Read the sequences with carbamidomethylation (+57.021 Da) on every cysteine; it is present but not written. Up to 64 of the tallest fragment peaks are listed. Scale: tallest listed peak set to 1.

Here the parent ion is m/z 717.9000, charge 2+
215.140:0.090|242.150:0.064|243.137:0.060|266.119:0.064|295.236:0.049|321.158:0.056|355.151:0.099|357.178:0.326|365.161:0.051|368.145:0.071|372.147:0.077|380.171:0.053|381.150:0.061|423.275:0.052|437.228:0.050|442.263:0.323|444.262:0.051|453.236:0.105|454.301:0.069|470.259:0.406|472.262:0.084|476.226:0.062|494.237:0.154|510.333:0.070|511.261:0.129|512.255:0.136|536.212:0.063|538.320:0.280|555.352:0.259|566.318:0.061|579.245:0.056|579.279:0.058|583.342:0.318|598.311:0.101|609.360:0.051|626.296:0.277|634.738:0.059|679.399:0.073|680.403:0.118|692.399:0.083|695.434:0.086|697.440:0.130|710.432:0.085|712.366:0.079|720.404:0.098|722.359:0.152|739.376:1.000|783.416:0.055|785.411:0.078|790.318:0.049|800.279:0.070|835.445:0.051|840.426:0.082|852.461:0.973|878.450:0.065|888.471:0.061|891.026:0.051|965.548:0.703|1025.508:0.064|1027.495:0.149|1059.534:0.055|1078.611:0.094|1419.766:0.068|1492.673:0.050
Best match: LENLQMLYVRR (0.85); or something unlisted (0.15)
PTMs: none | Monoisotopic mass: 1433.7813 Da | Precursor mass error: +2.9 ppm | Source protein: PRAME family member 18 (PRAMEF18, Q5VWM3) | Location: 266-276 | Measured neutral mass: 1433.785 Da | Stretches of unproven order: L1-E2, M6-R11
Peaks accounted for: 965.548: y7+; 470.259: b4+; 357.178: b3+; 442.263: a4+; 453.236: b4-NH3+; 598.311: b5+; 1078.611: y8+; 215.140: a2+; 243.137: b2+

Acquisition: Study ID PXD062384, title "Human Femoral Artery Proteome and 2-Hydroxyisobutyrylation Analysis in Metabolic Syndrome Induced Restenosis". The sample derives from Homo sapiens. The digestion used trypsin. MS used: timsTOF Pro. The peak lists were processed by MaxQuant, which moves fragments of known charge to their 1+ m/z.